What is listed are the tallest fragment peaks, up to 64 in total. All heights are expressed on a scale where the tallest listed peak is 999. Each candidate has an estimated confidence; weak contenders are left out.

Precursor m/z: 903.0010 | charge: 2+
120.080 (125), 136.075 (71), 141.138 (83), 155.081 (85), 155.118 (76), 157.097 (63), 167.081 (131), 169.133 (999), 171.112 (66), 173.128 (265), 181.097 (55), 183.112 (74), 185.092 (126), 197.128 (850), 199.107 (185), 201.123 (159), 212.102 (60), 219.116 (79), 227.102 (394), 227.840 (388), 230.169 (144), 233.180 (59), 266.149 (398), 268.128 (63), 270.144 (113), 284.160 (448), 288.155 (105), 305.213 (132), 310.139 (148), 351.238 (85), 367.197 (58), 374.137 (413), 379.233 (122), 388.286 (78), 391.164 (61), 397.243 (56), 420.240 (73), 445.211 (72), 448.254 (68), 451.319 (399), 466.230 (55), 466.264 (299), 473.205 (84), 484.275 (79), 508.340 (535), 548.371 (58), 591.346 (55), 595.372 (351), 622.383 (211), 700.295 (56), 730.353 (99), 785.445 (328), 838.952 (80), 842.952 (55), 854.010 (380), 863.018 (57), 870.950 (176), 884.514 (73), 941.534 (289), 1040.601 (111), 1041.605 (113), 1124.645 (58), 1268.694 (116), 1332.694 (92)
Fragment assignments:
* 451.319 = y1
* 420.240 = b1
* 854.010 = prec-98^2
* 305.213 = intact tag
Possible identities:
#1 [TMTpro]-DIVEELS[Phospho]ALK[TMTpro] 60%
Neutral mass: 1803.987 Da

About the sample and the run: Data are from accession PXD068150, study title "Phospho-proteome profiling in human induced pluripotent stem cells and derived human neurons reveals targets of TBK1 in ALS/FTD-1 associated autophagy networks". The sample comes from Homo sapiens. Sample details: method: TMTpro 18-plex, Orbitrap HCD MS2. Peptides were generated by digestion with trypsin. Frag. method: HCD.